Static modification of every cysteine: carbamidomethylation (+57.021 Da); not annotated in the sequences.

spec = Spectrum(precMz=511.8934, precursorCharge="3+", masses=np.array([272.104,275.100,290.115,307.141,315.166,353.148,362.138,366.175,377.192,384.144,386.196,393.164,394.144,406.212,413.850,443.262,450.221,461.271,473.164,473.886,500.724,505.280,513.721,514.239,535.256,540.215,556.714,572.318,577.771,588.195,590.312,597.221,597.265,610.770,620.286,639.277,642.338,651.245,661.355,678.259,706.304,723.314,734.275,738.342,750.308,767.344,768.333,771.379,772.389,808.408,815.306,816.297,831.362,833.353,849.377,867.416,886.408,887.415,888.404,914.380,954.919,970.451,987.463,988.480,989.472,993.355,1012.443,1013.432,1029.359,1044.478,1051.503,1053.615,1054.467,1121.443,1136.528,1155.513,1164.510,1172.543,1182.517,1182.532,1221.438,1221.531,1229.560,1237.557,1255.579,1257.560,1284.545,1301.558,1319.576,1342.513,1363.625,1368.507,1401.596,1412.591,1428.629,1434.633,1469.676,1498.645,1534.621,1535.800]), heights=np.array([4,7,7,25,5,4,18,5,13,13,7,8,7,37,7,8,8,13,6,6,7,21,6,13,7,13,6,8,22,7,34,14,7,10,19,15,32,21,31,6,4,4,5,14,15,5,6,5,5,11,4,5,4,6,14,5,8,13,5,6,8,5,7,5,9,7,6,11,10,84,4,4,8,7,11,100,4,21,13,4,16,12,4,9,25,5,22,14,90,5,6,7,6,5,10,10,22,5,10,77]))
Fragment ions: y_2-NH3 at 290.115, y_2 at 307.141, b_3 at 362.138, internal EHV at 366.175, y_6-H2O^2+ at 377.192, y_6^2+ at 386.196, y_3 at 406.212, b_4-NH3 at 473.164, y_4 at 505.280, y_10-H2O^2+ at 577.771, y_5 at 642.338, y_6 at 771.379, y_7 at 886.408, y_8 at 987.463, y_9 at 1044.478, y_10-NH3 at 1155.513, y_10 at 1172.543, y_11-CH4SO at 1255.579, y_11-H2O at 1301.558, y_11 at 1319.576, y_12-NH3 at 1401.596
Proposed sequence: DVM(+15.99)QGTDEHVVCK
ID confidence: near certain, 99%
Bond coverage: 10 of 12; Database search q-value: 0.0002; Protein match: Immunoglobulin heavy constant mu (IGHM, P01871); Location: 77-89; Protein's organism: Homo sapiens; Neutral mass: 1532.658 Da; Order not shown by the fragments: D1-V2, C12-K13

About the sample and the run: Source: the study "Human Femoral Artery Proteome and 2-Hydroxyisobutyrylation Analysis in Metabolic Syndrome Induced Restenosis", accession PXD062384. Taxonomy: Homo sapiens. For digestion, trypsin was used. MS used: timsTOF Pro. Fragments with a clear isotope pattern were recalculated as singly charged ions.